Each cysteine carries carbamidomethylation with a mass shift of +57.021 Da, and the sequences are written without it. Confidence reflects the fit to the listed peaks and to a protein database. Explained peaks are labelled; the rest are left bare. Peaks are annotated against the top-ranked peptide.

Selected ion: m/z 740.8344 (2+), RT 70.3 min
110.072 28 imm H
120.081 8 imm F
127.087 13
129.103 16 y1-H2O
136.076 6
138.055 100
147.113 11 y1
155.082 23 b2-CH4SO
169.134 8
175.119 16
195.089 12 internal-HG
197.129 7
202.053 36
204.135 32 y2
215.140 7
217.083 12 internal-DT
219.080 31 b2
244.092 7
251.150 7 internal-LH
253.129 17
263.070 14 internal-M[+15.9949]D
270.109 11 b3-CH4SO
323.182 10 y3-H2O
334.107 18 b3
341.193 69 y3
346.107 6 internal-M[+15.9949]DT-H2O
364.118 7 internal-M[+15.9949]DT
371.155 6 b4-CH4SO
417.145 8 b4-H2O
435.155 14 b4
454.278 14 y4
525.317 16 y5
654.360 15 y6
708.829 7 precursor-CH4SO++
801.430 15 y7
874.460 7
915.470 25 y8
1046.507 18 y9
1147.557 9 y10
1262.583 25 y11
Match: AM[+15.9949]DTMNFEALHGK (very high, 99%)
Modifications: oxidation on M2 | Formula: C62H97N17O21S2 | Error: +3.8 ppm | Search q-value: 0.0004 | Stretches of unproven order: A1-M2

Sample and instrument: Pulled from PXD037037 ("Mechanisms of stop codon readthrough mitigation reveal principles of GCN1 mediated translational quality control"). The study covers Caenorhabditis elegans and Homo sapiens. The proteins underwent trypsin digestion. Note that the data were acquired on Q Exactive HF with HCD fragmentation.